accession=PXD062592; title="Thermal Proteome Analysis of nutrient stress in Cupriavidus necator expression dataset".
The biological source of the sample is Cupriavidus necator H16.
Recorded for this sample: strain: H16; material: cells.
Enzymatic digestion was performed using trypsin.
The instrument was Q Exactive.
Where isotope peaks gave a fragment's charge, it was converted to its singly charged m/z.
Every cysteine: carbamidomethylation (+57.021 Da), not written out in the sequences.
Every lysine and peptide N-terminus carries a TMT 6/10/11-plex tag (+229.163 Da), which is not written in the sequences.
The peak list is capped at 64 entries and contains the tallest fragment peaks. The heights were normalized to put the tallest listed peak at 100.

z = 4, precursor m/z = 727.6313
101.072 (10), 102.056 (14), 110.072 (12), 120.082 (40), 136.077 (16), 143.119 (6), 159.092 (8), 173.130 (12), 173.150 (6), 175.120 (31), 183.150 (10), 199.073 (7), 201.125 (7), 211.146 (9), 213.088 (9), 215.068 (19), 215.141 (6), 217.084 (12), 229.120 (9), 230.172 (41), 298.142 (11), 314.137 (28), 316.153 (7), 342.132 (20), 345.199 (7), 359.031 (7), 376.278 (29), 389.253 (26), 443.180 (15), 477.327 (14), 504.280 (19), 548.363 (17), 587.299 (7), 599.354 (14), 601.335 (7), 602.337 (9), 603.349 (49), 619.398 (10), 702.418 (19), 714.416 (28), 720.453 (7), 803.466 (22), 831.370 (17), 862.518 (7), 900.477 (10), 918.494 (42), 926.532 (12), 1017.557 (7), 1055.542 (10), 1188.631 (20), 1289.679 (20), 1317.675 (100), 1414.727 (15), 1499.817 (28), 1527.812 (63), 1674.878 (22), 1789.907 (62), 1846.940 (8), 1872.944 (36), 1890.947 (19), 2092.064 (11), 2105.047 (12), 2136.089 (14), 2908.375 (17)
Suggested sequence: DNQEDKEPLFDTVDTVVDTLR
Confidence: secure, 99%
Elemental formula: C120[13C]8H205N29[15N]2O45
Calculated monoisotopic mass: 2906.4915 Da
Precursor error: +1.6 ppm
Matched intensity: 70%
Cleavages seen: 17 of 20
Protein match: Argininosuccinate lyase (argH, Q0K7M0)
Taxon: Cupriavidus necator
Stretches of unproven order: N2-Q3, E4-D5, T19-L20
Peak identities:
ion	m/z
imm(Q)	101.072
imm(E)	102.056
imm(F)	120.082
TV-CO internal	173.130
y1	175.120
PL-CO internal	183.150
DT-H2O internal	199.073
TV internal	201.125
PL internal	211.146
TL internal	215.141
DT internal	217.084
whole tag	230.172
DTV-H2O internal	298.142
DTV internal	316.153
b1	345.199
y3	389.253
y4	504.280
b3	587.299
EDK internal	602.337
y5	603.349
y6	702.418
y7	803.466
b5	831.370
y8-H2O	900.477
y8	918.494
y9	1017.557
b6	1188.631
a7	1289.679
b7	1317.675
b8	1414.727
a9	1499.817
b9	1527.812
b10	1674.878
b11	1789.907
b12-H2O	1872.944
b12	1890.947
b14	2105.047